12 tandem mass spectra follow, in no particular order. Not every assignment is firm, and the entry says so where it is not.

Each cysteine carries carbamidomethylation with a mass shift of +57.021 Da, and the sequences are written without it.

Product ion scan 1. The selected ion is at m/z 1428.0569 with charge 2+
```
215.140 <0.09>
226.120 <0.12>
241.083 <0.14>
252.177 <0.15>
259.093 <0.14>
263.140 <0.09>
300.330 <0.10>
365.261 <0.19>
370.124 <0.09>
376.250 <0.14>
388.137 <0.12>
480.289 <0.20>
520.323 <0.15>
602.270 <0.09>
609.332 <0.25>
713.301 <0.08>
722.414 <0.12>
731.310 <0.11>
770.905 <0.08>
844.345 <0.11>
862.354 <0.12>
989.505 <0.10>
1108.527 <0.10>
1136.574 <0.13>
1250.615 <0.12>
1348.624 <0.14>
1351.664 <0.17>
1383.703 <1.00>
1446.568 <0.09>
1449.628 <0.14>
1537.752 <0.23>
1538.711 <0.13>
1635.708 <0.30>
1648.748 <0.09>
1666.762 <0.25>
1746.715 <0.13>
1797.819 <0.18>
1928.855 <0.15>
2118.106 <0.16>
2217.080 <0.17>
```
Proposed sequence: TLEEEEMMEGETNFS(+79.97)S(+79.97)EIEDLAR(+6.02)
ID confidence: strong, 90%
Alternative assignments: TLEEEEMMEGET(+79.97)NFS(+79.97)SEIEDLAR(+6.02) [very weak, 5%]
Too few site-determining ions to place the modification firmly.
Peak annotations, assuming the first:
```
215.140 <0.09> [b2]
226.120 <0.12> [unknown]
241.083 <0.14> [unknown]
252.177 <0.15> [y2]
259.093 <0.14> [unknown]
263.140 <0.09> [unknown]
300.330 <0.10> [unknown]
365.261 <0.19> [y3]
370.124 <0.09> [int EEE-18]
376.250 <0.14> [unknown]
388.137 <0.12> [int EEE]
480.289 <0.20> [y4]
520.323 <0.15> [unknown]
602.270 <0.09> [b5]
609.332 <0.25> [y5]
713.301 <0.08> [b6-18]
722.414 <0.12> [y6]
731.310 <0.11> [b6]
770.905 <0.08> [unknown]
844.345 <0.11> [b7-18]
862.354 <0.12> [b7]
989.505 <0.10> [unknown]
1108.527 <0.10> [unknown]
1136.574 <0.13> [unknown]
1250.615 <0.12> [unknown]
1348.624 <0.14> [unknown]
1351.664 <0.17> [unknown]
1383.703 <1.00> [unknown]
1446.568 <0.09> [y11]
1449.628 <0.14> [y12-98]
1537.752 <0.23> [unknown]
1538.711 <0.13> [unknown]
1635.708 <0.30> [y14-98]
1648.748 <0.09> [unknown]
1666.762 <0.25> [unknown]
1746.715 <0.13> [unknown]
1797.819 <0.18> [unknown]
1928.855 <0.15> [unknown]
2118.106 <0.16> [unknown]
2217.080 <0.17> [unknown]
```

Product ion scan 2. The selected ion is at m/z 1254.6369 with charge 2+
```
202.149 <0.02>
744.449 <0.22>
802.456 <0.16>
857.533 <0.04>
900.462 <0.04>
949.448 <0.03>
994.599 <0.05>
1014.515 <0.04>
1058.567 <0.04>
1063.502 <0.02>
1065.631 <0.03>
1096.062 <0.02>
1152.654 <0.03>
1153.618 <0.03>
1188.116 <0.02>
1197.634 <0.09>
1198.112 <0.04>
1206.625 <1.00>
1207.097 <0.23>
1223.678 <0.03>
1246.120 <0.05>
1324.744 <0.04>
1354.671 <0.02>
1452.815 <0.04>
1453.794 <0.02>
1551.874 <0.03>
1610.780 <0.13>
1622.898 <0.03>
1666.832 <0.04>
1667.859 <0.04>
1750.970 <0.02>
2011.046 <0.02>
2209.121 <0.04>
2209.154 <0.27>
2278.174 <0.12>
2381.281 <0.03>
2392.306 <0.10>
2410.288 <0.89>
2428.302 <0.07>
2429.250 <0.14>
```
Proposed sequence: K(+4.03)S(+79.97)PTMEQAVQTASAHLPAPAAVGR(+6.02)
ID confidence: strong, 95%
Peak annotations:
```
202.149 <0.02> [b2-98]
744.449 <0.22> [y8]
802.456 <0.16> [unknown]
857.533 <0.04> [y9]
900.462 <0.04> [unknown]
949.448 <0.03> [unknown]
994.599 <0.05> [y10]
1014.515 <0.04> [unknown]
1058.567 <0.04> [unknown]
1063.502 <0.02> [unknown]
1065.631 <0.03> [y11]
1096.062 <0.02> [y22-18(2+)]
1152.654 <0.03> [y12]
1153.618 <0.03> [unknown]
1188.116 <0.02> [unknown]
1197.634 <0.09> [unknown]
1198.112 <0.04> [unknown]
1206.625 <1.00> [unknown]
1207.097 <0.23> [unknown]
1223.678 <0.03> [unknown]
1246.120 <0.05> [prec-17(2+)]
1324.744 <0.04> [y14]
1354.671 <0.02> [unknown]
1452.815 <0.04> [y15]
1453.794 <0.02> [unknown]
1551.874 <0.03> [y16]
1610.780 <0.13> [unknown]
1622.898 <0.03> [y17]
1666.832 <0.04> [unknown]
1667.859 <0.04> [unknown]
1750.970 <0.02> [y18]
2011.046 <0.02> [y20]
2209.121 <0.04> [unknown]
2209.154 <0.27> [y22]
2278.174 <0.12> [y23-98]
2381.281 <0.03> [unknown]
2392.306 <0.10> [unknown]
2410.288 <0.89> [unknown]
2428.302 <0.07> [unknown]
2429.250 <0.14> [unknown]
```

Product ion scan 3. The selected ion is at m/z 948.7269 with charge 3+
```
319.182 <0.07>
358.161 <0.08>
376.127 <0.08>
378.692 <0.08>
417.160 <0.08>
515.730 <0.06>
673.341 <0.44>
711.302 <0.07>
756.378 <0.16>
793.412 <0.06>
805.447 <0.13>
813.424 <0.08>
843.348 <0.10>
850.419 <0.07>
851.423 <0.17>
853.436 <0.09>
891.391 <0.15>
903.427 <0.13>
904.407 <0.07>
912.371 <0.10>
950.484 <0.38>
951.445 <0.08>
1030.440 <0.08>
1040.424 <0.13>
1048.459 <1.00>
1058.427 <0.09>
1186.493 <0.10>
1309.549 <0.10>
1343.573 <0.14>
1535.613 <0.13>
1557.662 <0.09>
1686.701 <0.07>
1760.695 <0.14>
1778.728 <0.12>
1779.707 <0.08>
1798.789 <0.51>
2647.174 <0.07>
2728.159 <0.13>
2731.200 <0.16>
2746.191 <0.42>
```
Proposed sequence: SR(+6.02)S(+79.97)PSQNSQQSFDSSSPPT(+79.97)PQCHK(+4.03)
ID confidence: strong, 85%
Peak annotations:
```
319.182 <0.07> [b3-98]
358.161 <0.08> [unknown]
376.127 <0.08> [int PPT(+79.97)]
378.692 <0.08> [y6-98(2+)]
417.160 <0.08> [b3]
515.730 <0.06> [y8-18(2+)]
673.341 <0.44> [y5]
711.302 <0.07> [b6-18]
756.378 <0.16> [y6-98]
793.412 <0.06> [unknown]
805.447 <0.13> [unknown]
813.424 <0.08> [unknown]
843.348 <0.10> [b7]
850.419 <0.07> [unknown]
851.423 <0.17> [unknown]
853.436 <0.09> [y7-98]
891.391 <0.15> [unknown]
903.427 <0.13> [unknown]
904.407 <0.07> [unknown]
912.371 <0.10> [b8-18]
950.484 <0.38> [y8-98]
951.445 <0.08> [unknown]
1030.440 <0.08> [y8-18]
1040.424 <0.13> [b9-18]
1048.459 <1.00> [y8]
1058.427 <0.09> [b9]
1186.493 <0.10> [b10]
1309.549 <0.10> [y11]
1343.573 <0.14> [unknown]
1535.613 <0.13> [b13]
1557.662 <0.09> [unknown]
1686.701 <0.07> [unknown]
1760.695 <0.14> [unknown]
1778.728 <0.12> [b16-18]
1779.707 <0.08> [b16-17]
1798.789 <0.51> [unknown]
2647.174 <0.07> [unknown]
2728.159 <0.13> [unknown]
2731.200 <0.16> [unknown]
2746.191 <0.42> [unknown]
```

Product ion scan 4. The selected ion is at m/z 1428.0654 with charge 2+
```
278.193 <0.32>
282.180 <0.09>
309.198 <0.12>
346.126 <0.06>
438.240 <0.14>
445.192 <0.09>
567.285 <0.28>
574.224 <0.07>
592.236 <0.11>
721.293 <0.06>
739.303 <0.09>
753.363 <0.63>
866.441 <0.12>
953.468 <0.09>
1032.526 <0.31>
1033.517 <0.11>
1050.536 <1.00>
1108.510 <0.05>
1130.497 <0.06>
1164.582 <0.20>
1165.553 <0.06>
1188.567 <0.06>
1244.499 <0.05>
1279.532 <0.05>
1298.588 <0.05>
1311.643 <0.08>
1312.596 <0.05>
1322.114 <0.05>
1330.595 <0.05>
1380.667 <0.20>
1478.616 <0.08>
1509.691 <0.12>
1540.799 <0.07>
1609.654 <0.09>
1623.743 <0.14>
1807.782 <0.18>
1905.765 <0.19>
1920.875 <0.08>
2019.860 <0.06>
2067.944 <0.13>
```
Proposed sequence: TEDVM(+15.99)FIS(+79.97)DNES(+79.97)FNPSLWEEQR(+6.02)
ID confidence: very strong, 99%
Peak annotations:
```
278.193 <0.32> [unknown]
282.180 <0.09> [unknown]
309.198 <0.12> [y2]
346.126 <0.06> [b3]
438.240 <0.14> [y3]
445.192 <0.09> [b4]
567.285 <0.28> [y4]
574.224 <0.07> [b5-18]
592.236 <0.11> [b5]
721.293 <0.06> [b6-18]
739.303 <0.09> [b6]
753.363 <0.63> [y5]
866.441 <0.12> [y6]
953.468 <0.09> [y7]
1032.526 <0.31> [y8-18]
1033.517 <0.11> [y8-17]
1050.536 <1.00> [y8]
1108.510 <0.05> [unknown]
1130.497 <0.06> [unknown]
1164.582 <0.20> [y9]
1165.553 <0.06> [unknown]
1188.567 <0.06> [unknown]
1244.499 <0.05> [unknown]
1279.532 <0.05> [b11-98]
1298.588 <0.05> [unknown]
1311.643 <0.08> [y10]
1312.596 <0.05> [unknown]
1322.114 <0.05> [unknown]
1330.595 <0.05> [unknown]
1380.667 <0.20> [y11-98]
1478.616 <0.08> [y11]
1509.691 <0.12> [y12-98]
1540.799 <0.07> [unknown]
1609.654 <0.09> [unknown]
1623.743 <0.14> [y13-98]
1807.782 <0.18> [unknown]
1905.765 <0.19> [y15-98]
1920.875 <0.08> [unknown]
2019.860 <0.06> [unknown]
2067.944 <0.13> [unknown]
```

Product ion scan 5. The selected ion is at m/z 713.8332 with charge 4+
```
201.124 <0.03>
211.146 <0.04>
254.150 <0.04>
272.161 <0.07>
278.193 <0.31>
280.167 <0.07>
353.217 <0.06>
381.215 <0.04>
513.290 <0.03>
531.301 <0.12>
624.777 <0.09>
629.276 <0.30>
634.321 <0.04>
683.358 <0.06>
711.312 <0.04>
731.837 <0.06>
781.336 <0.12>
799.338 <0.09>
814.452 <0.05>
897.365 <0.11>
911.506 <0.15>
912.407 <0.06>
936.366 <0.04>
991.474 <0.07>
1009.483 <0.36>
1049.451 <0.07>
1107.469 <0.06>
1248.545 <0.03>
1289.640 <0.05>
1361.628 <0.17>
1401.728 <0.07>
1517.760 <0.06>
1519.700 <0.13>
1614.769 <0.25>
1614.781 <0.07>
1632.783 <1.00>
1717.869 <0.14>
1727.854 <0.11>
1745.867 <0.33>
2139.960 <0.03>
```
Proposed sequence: LGTLAQLHASHCLDDLPLST(+79.97)PSS(+79.97)PR(+6.02)
ID confidence: weak, 40%
Alternative assignments: LGTLAQLHASHCLDDLPLS(+79.97)TPSS(+79.97)PR(+6.02) [very weak, 35%]; LGTLAQLHASHCLDDLPLST(+79.97)PS(+79.97)SPR(+6.02) [very weak, 5%]; LGTLAQLHASHCLDDLPLS(+79.97)TPS(+79.97)SPR(+6.02) [very weak, 5%]
Too few site-determining ions to place the modification firmly.
Peak annotations, assuming the first:
```
201.124 <0.03> [int LS]
211.146 <0.04> [int LP]
254.150 <0.04> [b3-18]
272.161 <0.07> [b3]
278.193 <0.31> [y2]
280.167 <0.07> [unknown]
353.217 <0.06> [unknown]
381.215 <0.04> [unknown]
513.290 <0.03> [unknown]
531.301 <0.12> [y5-98]
624.777 <0.09> [unknown]
629.276 <0.30> [y5]
634.321 <0.04> [unknown]
683.358 <0.06> [unknown]
711.312 <0.04> [unknown]
731.837 <0.06> [unknown]
781.336 <0.12> [unknown]
799.338 <0.09> [unknown]
814.452 <0.05> [unknown]
897.365 <0.11> [unknown]
911.506 <0.15> [unknown]
912.407 <0.06> [unknown]
936.366 <0.04> [unknown]
991.474 <0.07> [unknown]
1009.483 <0.36> [y9-98]
1049.451 <0.07> [unknown]
1107.469 <0.06> [y9]
1248.545 <0.03> [unknown]
1289.640 <0.05> [b12]
1361.628 <0.17> [unknown]
1401.728 <0.07> [unknown]
1517.760 <0.06> [b14]
1519.700 <0.13> [unknown]
1614.769 <0.25> [b15-18]
1614.781 <0.07> [unknown]
1632.783 <1.00> [b15]
1717.869 <0.14> [a16]
1727.854 <0.11> [b16-18]
1745.867 <0.33> [b16]
2139.960 <0.03> [unknown]
```

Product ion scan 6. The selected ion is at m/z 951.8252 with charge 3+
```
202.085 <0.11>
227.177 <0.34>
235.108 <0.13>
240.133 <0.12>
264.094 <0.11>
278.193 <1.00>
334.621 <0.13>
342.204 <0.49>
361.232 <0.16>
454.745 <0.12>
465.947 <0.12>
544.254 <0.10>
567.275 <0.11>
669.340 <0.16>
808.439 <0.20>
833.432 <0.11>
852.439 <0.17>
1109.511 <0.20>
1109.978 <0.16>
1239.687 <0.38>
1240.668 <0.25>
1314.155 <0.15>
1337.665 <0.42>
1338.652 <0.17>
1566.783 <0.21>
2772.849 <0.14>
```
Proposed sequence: LLDFGSLSNLQVTQPTVGMNFK(+4.03)T(+79.97)PR(+6.02)
ID confidence: strong, 90%
Peak annotations:
```
202.085 <0.11> [int SN]
227.177 <0.34> [b2]
235.108 <0.13> [unknown]
240.133 <0.12> [unknown]
264.094 <0.11> [unknown]
278.193 <1.00> [y2]
334.621 <0.13> [unknown]
342.204 <0.49> [b3]
361.232 <0.16> [y3-98]
454.745 <0.12> [unknown]
465.947 <0.12> [unknown]
544.254 <0.10> [unknown]
567.275 <0.11> [unknown]
669.340 <0.16> [y11(2+)]
808.439 <0.20> [unknown]
833.432 <0.11> [unknown]
852.439 <0.17> [y6]
1109.511 <0.20> [unknown]
1109.978 <0.16> [unknown]
1239.687 <0.38> [y11-98]
1240.668 <0.25> [unknown]
1314.155 <0.15> [y23(2+)]
1337.665 <0.42> [y11]
1338.652 <0.17> [unknown]
1566.783 <0.21> [y13]
2772.849 <0.14> [unknown]
```

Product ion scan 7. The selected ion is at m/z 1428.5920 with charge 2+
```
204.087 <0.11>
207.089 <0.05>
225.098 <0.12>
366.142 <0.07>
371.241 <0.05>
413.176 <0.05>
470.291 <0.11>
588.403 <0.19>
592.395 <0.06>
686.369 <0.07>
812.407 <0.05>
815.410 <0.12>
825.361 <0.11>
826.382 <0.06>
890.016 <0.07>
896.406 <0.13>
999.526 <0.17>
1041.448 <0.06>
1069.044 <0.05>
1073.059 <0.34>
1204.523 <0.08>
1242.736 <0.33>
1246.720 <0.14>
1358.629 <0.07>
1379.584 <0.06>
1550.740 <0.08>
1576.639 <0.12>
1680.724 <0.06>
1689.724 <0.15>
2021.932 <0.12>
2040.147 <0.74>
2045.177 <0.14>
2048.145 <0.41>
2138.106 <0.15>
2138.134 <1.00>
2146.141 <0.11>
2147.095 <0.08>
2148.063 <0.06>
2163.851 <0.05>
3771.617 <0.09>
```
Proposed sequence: HSTSPSLDSEYNEELNEDDSQSDEK via the M+1 peak
ID confidence: strong, 85%
Peak annotations:
```
204.087 <0.11> [unknown]
207.089 <0.05> [b2-18]
225.098 <0.12> [b2]
366.142 <0.07> [unknown]
371.241 <0.05> [unknown]
413.176 <0.05> [b4]
470.291 <0.11> [unknown]
588.403 <0.19> [unknown]
592.395 <0.06> [unknown]
686.369 <0.07> [unknown]
812.407 <0.05> [unknown]
815.410 <0.12> [unknown]
825.361 <0.11> [unknown]
826.382 <0.06> [unknown]
890.016 <0.07> [unknown]
896.406 <0.13> [unknown]
999.526 <0.17> [unknown]
1041.448 <0.06> [b10]
1069.044 <0.05> [unknown]
1073.059 <0.34> [unknown]
1204.523 <0.08> [unknown]
1242.736 <0.33> [unknown]
1246.720 <0.14> [unknown]
1358.629 <0.07> [unknown]
1379.584 <0.06> [unknown]
1550.740 <0.08> [unknown]
1576.639 <0.12> [b14]
1680.724 <0.06> [unknown]
1689.724 <0.15> [b15]
2021.932 <0.12> [unknown]
2040.147 <0.74> [unknown]
2045.177 <0.14> [unknown]
2048.145 <0.41> [unknown]
2138.106 <0.15> [unknown]
2138.134 <1.00> [unknown]
2146.141 <0.11> [unknown]
2147.095 <0.08> [unknown]
2148.063 <0.06> [unknown]
2163.851 <0.05> [unknown]
3771.617 <0.09> [unknown]
```

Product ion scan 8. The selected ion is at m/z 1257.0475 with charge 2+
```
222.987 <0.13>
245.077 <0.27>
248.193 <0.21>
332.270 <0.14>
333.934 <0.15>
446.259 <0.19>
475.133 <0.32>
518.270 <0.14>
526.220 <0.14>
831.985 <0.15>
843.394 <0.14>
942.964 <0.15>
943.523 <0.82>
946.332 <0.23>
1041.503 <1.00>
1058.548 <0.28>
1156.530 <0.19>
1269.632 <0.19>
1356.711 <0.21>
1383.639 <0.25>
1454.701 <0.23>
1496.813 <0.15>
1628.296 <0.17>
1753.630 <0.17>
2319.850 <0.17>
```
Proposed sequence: DEDDVDQELANIDPTWIES(+79.97)PK(+4.03)
ID confidence: very strong, 98%
Peak annotations:
```
222.987 <0.13> [unknown]
245.077 <0.27> [b2]
248.193 <0.21> [y2]
332.270 <0.14> [unknown]
333.934 <0.15> [unknown]
446.259 <0.19> [y4-98]
475.133 <0.32> [b4]
518.270 <0.14> [unknown]
526.220 <0.14> [y4-18]
831.985 <0.15> [unknown]
843.394 <0.14> [y6]
942.964 <0.15> [unknown]
943.523 <0.82> [y8-98]
946.332 <0.23> [b8]
1041.503 <1.00> [y8]
1058.548 <0.28> [y9-98]
1156.530 <0.19> [y9]
1269.632 <0.19> [y10]
1356.711 <0.21> [y12-98]
1383.639 <0.25> [y11]
1454.701 <0.23> [y12]
1496.813 <0.15> [unknown]
1628.296 <0.17> [unknown]
1753.630 <0.17> [unknown]
2319.850 <0.17> [unknown]
```

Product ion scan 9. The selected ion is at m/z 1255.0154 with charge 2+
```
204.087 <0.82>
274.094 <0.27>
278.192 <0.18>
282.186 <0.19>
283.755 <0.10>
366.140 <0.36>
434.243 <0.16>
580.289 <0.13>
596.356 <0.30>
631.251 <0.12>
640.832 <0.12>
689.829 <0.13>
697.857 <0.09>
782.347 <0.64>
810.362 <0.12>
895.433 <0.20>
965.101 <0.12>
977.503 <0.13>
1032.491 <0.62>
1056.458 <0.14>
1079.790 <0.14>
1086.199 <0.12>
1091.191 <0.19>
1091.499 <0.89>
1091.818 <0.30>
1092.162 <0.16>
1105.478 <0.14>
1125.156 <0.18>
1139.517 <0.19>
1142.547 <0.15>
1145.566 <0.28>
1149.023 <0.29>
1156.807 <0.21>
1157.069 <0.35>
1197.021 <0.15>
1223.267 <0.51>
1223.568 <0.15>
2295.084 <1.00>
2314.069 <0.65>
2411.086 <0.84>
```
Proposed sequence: IACNGDASS(+79.97)S(+79.97)QIIHISDENEGK(+4.03)
ID confidence: weak, 40%
Alternative assignments: IACNGDAS(+79.97)SS(+79.97)QIIHISDENEGK(+4.03) [very weak, 25%]; IACNGDAS(+79.97)S(+79.97)SQIIHISDENEGK(+4.03) [very weak, 25%]
Too few site-determining ions to place the modification firmly.
Peak annotations, assuming the first:
```
204.087 <0.82> [unknown]
274.094 <0.27> [unknown]
278.192 <0.18> [unknown]
282.186 <0.19> [unknown]
283.755 <0.10> [unknown]
366.140 <0.36> [unknown]
434.243 <0.16> [unknown]
580.289 <0.13> [y5]
596.356 <0.30> [unknown]
631.251 <0.12> [b6]
640.832 <0.12> [unknown]
689.829 <0.13> [unknown]
697.857 <0.09> [unknown]
782.347 <0.64> [y7]
810.362 <0.12> [unknown]
895.433 <0.20> [y8]
965.101 <0.12> [unknown]
977.503 <0.13> [unknown]
1032.491 <0.62> [y9]
1056.458 <0.14> [unknown]
1079.790 <0.14> [unknown]
1086.199 <0.12> [unknown]
1091.191 <0.19> [unknown]
1091.499 <0.89> [unknown]
1091.818 <0.30> [unknown]
1092.162 <0.16> [unknown]
1105.478 <0.14> [unknown]
1125.156 <0.18> [unknown]
1139.517 <0.19> [unknown]
1142.547 <0.15> [unknown]
1145.566 <0.28> [y10]
1149.023 <0.29> [unknown]
1156.807 <0.21> [unknown]
1157.069 <0.35> [unknown]
1197.021 <0.15> [unknown]
1223.267 <0.51> [unknown]
1223.568 <0.15> [unknown]
2295.084 <1.00> [unknown]
2314.069 <0.65> [unknown]
2411.086 <0.84> [unknown]
```

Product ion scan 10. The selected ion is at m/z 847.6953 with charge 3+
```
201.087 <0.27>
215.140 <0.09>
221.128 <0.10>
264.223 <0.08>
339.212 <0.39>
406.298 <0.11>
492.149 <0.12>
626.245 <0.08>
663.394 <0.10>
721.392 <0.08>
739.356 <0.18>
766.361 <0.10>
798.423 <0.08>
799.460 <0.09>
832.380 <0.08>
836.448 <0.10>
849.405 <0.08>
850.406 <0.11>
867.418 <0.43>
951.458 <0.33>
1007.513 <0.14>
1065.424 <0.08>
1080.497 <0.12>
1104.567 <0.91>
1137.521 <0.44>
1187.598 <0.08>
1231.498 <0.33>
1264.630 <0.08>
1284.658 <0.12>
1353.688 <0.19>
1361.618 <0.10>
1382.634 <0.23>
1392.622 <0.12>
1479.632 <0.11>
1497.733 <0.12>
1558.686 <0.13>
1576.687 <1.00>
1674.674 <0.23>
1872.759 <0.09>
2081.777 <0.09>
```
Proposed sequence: FTDK(+4.03)DQQPSGS(+79.97)EGEDDDAEAALK(+4.03)
ID confidence: moderate, 65%
Alternative assignments: FTDK(+4.03)DQQPS(+79.97)GSEGEDDDAEAALK(+4.03) [very weak, 25%]
Too few site-determining ions to place the modification firmly.
Peak annotations, assuming the first:
```
201.087 <0.27> [int AE]
215.140 <0.09> [unknown]
221.128 <0.10> [a2]
264.223 <0.08> [y2]
339.212 <0.39> [unknown]
406.298 <0.11> [y4]
492.149 <0.12> [unknown]
626.245 <0.08> [unknown]
663.394 <0.10> [unknown]
721.392 <0.08> [y7]
739.356 <0.18> [b6]
766.361 <0.10> [unknown]
798.423 <0.08> [unknown]
799.460 <0.09> [unknown]
832.380 <0.08> [unknown]
836.448 <0.10> [unknown]
849.405 <0.08> [b7-18]
850.406 <0.11> [unknown]
867.418 <0.43> [b7]
951.458 <0.33> [y9]
1007.513 <0.14> [unknown]
1065.424 <0.08> [unknown]
1080.497 <0.12> [y10]
1104.567 <0.91> [unknown]
1137.521 <0.44> [y11]
1187.598 <0.08> [unknown]
1231.498 <0.33> [unknown]
1264.630 <0.08> [unknown]
1284.658 <0.12> [unknown]
1353.688 <0.19> [unknown]
1361.618 <0.10> [unknown]
1382.634 <0.23> [unknown]
1392.622 <0.12> [y14-98]
1479.632 <0.11> [y15-98]
1497.733 <0.12> [unknown]
1558.686 <0.13> [unknown]
1576.687 <1.00> [y16-98]
1674.674 <0.23> [y16]
1872.759 <0.09> [unknown]
2081.777 <0.09> [unknown]
```

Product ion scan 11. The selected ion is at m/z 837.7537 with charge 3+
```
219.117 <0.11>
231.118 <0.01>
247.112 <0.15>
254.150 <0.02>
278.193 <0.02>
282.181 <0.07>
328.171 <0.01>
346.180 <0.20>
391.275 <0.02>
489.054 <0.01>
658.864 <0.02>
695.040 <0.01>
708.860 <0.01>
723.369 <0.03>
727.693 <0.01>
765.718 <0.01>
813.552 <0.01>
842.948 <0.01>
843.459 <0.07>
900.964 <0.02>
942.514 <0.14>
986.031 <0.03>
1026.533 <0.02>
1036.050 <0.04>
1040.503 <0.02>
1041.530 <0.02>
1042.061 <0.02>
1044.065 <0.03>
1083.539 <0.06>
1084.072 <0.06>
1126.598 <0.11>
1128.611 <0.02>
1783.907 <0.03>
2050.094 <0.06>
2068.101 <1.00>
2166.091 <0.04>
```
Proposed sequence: M(+15.99)VVPGLDGAQIPR(+6.02)DPS(+79.97)QQELPR(+6.02)
ID confidence: strong, 90%
Peak annotations:
```
219.117 <0.11> [a2]
231.118 <0.01> [unknown]
247.112 <0.15> [b2]
254.150 <0.02> [int VPG]
278.193 <0.02> [y2]
282.181 <0.07> [b3-64]
328.171 <0.01> [b3-18]
346.180 <0.20> [b3]
391.275 <0.02> [y3]
489.054 <0.01> [unknown]
658.864 <0.02> [y11-98(2+)]
695.040 <0.01> [unknown]
708.860 <0.01> [unknown]
723.369 <0.03> [unknown]
727.693 <0.01> [unknown]
765.718 <0.01> [unknown]
813.552 <0.01> [unknown]
842.948 <0.01> [unknown]
843.459 <0.07> [y15-98(2+)]
900.964 <0.02> [y16-98(2+)]
942.514 <0.14> [y8-98]
986.031 <0.03> [y18-98(2+)]
1026.533 <0.02> [unknown]
1036.050 <0.04> [unknown]
1040.503 <0.02> [y8]
1041.530 <0.02> [unknown]
1042.061 <0.02> [unknown]
1044.065 <0.03> [unknown]
1083.539 <0.06> [y19(2+)]
1084.072 <0.06> [y20-98(2+)]
1126.598 <0.11> [unknown]
1128.611 <0.02> [unknown]
1783.907 <0.03> [y15]
2050.094 <0.06> [unknown]
2068.101 <1.00> [y19-98]
2166.091 <0.04> [y19]
```

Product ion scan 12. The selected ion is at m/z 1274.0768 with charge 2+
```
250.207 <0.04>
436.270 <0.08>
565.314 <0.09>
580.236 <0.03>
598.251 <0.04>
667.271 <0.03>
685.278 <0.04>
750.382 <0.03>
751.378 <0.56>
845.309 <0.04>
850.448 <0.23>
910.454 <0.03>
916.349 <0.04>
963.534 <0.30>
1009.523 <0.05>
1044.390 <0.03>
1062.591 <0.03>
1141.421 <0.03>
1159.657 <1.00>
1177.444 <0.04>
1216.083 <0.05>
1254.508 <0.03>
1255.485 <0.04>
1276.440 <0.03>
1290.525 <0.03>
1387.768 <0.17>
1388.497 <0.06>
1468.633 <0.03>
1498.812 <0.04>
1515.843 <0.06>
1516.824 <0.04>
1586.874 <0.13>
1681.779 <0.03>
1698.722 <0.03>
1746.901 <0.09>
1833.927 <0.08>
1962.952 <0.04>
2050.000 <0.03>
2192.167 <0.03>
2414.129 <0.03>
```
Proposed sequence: VGSS(+79.97)SSESCAQDLPVLVGEEGEVK(+4.03)
ID confidence: very weak, 35%
Alternative assignments: VGS(+79.97)SSSESCAQDLPVLVGEEGEVK(+4.03) [very weak, 30%]; VGSSS(+79.97)SESCAQDLPVLVGEEGEVK(+4.03) [very weak, 30%]
Too few site-determining ions to place the modification firmly.
Peak annotations, assuming the first:
```
250.207 <0.04> [y2]
436.270 <0.08> [y4]
565.314 <0.09> [y5]
580.236 <0.03> [unknown]
598.251 <0.04> [unknown]
667.271 <0.03> [unknown]
685.278 <0.04> [unknown]
750.382 <0.03> [unknown]
751.378 <0.56> [y7]
845.309 <0.04> [unknown]
850.448 <0.23> [y8]
910.454 <0.03> [unknown]
916.349 <0.04> [unknown]
963.534 <0.30> [y9]
1009.523 <0.05> [unknown]
1044.390 <0.03> [unknown]
1062.591 <0.03> [y10]
1141.421 <0.03> [unknown]
1159.657 <1.00> [y11]
1177.444 <0.04> [b12-98]
1216.083 <0.05> [unknown]
1254.508 <0.03> [unknown]
1255.485 <0.04> [unknown]
1276.440 <0.03> [unknown]
1290.525 <0.03> [b13-98]
1387.768 <0.17> [y13]
1388.497 <0.06> [b13]
1468.633 <0.03> [unknown]
1498.812 <0.04> [y14-17]
1515.843 <0.06> [y14]
1516.824 <0.04> [unknown]
1586.874 <0.13> [y15]
1681.779 <0.03> [unknown]
1698.722 <0.03> [unknown]
1746.901 <0.09> [y16]
1833.927 <0.08> [y17]
1962.952 <0.04> [y18]
2050.000 <0.03> [y19]
2192.167 <0.03> [unknown]
2414.129 <0.03> [unknown]
```

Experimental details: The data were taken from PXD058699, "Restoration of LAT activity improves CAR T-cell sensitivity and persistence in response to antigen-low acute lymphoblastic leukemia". The sample was obtained from Homo sapiens. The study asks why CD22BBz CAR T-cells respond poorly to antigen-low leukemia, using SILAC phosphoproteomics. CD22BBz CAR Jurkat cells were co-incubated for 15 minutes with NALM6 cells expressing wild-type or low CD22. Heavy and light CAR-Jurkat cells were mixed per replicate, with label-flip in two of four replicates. Proteins were subjected to digestion with trypsin. Acquired on Q Exactive HF-X. These are deconvoluted peaks, so an ion of higher charge, the precursor included, can appear at its 1+ m/z.